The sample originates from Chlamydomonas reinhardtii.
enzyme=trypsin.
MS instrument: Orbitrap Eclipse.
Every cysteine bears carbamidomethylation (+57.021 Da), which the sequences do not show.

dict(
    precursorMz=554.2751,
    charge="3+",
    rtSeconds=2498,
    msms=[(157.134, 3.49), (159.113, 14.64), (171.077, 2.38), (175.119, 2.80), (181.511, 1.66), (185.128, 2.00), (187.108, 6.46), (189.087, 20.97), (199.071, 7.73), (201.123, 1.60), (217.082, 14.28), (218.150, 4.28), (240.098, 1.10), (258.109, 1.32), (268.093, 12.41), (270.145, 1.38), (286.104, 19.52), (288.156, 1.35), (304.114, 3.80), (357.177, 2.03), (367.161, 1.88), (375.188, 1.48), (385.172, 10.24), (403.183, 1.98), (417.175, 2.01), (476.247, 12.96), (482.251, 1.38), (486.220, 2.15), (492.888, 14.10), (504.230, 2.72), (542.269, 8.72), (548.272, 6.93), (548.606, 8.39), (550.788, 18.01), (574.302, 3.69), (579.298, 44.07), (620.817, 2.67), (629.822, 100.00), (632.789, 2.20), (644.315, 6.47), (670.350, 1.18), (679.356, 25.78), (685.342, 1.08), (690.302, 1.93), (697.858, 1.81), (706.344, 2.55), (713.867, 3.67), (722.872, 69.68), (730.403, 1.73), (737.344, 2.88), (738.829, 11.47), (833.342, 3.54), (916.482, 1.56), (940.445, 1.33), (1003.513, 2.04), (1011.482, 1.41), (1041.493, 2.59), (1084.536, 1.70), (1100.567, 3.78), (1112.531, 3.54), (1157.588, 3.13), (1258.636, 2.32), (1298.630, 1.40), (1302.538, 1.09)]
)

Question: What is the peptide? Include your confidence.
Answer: DTSVTGPSWRPAGMAK
Confidence: 0.99
Competing matches: none found

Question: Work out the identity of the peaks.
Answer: SV-28 internal (159.113); SV internal (187.108); a2 (189.087); b2-18 (199.071); y2-17 (201.123); b2 (217.082); y2 (218.150); TSV-18 internal (270.145); b3-18 (286.104); TSV internal (288.156); b3 (304.114); a4 (375.188); b4-18 (385.172); b4 (403.183); y14^3 (482.251); b5-18 (486.220); b5 (504.230); y10-17^2 (542.269); p-18^3 (548.272); p-18^3 iso1 (548.606); y10^2 (550.788); y6 (574.302); y11^2 (579.298); y12-18^2 (620.817); y12^2 (629.822); y13-18^2 (670.350); y13^2 (679.356); y14-18^2 (713.867); y14^2 (722.872); y7 (730.403); y8 (916.482); y9 (1003.513); y10 (1100.567); y11 (1157.588); y12 (1258.636)